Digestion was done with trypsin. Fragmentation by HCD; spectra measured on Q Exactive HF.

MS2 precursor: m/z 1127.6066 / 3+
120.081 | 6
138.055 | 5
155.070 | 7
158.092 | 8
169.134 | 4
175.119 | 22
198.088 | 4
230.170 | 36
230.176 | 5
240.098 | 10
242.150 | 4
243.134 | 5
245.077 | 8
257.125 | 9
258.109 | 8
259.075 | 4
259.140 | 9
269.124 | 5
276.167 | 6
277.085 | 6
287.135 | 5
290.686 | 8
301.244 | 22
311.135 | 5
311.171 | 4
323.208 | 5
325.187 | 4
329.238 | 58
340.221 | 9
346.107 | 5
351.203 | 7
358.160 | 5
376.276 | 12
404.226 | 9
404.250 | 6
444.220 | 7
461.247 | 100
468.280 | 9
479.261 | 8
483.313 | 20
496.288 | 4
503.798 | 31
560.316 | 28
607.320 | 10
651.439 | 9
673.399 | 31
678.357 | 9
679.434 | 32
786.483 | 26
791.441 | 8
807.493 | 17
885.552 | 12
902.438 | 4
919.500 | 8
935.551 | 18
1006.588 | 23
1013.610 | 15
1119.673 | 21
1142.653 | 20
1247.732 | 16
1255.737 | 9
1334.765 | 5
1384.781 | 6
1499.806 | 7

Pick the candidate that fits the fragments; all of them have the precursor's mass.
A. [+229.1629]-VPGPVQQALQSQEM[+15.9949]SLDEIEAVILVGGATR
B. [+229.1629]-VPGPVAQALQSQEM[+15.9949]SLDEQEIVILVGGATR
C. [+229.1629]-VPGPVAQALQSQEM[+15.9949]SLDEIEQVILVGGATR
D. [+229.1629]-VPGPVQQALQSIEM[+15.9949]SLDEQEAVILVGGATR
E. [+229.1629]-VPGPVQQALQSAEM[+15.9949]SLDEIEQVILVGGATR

[+229.1629]-VPGPVQQALQSAEM[+15.9949]SLDEIEQVILVGGATR (E). Matching b and y ions: 17 for A, 14 for B, 16 for C, 17 for D and 22 for E.

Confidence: confident
Peak identities:
y1-NH3+: 158.09
y1+: 175.12
whole tag: 230.17
int(EQ-H2O): 240.10
int(LQ): 242.15
int(EI): 243.13
int(DE): 245.08
int(QQ): 257.13
int(EQ): 258.11
int(EM[+15.9949]-H2O): 259.08
y2-NH3+: 259.14
int(QSA-H2O): 269.12
y2+: 276.17
int(EM[+15.9949]): 277.09
int(QSA): 287.14
a1+: 301.24
int(PVQ): 325.19
b1+: 329.24
int(PGPV): 351.20
int(LDE): 358.16
y4+: 404.23
y5-NH3+: 444.22
y5+: 461.25
int(PGPVQ): 479.26
b3+: 483.31
y6+: 560.32
int(PGPVQQ): 607.32
a5+: 651.44
y7+: 673.40
b5+: 679.43
y8+: 786.48
b6+: 807.49
y9+: 885.55
b7+: 935.55
b8+: 1006.59
y10+: 1013.61
b9+: 1119.67
y11+: 1142.65
b10+: 1247.73
y12+: 1255.74
b11+: 1334.77
y13+: 1384.78
y14+: 1499.81